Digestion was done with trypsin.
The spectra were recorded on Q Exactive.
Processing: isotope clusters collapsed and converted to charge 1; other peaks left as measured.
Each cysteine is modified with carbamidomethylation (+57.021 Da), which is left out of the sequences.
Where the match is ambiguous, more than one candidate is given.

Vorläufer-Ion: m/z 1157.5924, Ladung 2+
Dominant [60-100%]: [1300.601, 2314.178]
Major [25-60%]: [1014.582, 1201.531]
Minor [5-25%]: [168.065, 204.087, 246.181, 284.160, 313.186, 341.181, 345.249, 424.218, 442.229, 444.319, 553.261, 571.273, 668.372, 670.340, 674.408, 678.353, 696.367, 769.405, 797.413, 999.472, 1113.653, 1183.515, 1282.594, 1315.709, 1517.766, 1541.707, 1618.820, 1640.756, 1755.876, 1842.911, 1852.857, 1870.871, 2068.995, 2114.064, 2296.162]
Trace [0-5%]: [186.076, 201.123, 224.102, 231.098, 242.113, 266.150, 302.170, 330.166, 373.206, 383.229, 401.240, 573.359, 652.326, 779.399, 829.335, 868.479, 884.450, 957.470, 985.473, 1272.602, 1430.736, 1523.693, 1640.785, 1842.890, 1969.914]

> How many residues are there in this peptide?
Residue count: 23.

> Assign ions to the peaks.
2314.178 = parent, 1300.601 = b13, 1014.582 = y10, 1201.531 = b12, 1755.876 = y17, 1618.820 = y16, 284.160 = b3-H2O, 1113.653 = y11, 246.181 = y2, 345.249 = y3, 797.413 = b8, 999.472 = b10, 1517.766 = y15, 571.273 = int PSGVTE, 1842.911 = y18, 674.408 = y6, 1282.594 = b13-H2O, 341.181 = int VPSG, 1870.871 = b19, 678.353 = b7-H2O, 1315.709 = y13, 444.319 = y4, 696.367 = b7, 442.229 = int PSGVT, 2114.064 = y21, 668.372 = a7, 1852.857 = b19-H2O, 2068.995 = b21, 1183.515 = b12-H2O, 1541.707 = b16, 330.166 = int VTE, 231.098 = int TE, 383.229 = b4-H2O, 1640.785 = b17, 1523.693 = b16-H2O, 573.359 = y5, 779.399 = b8-H2O, 201.123 = b2, 224.102 = int PSG-H2O, 1272.602 = a13, 957.470 = y19^2, 242.113 = int PSG, 302.170 = b3, 985.473 = b20^2, 884.450 = b9, 401.240 = b4, 1430.736 = y14, 373.206 = int TTVA

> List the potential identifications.
1. VTTVASHTSDSDVPSGVTEVVVK | 0.99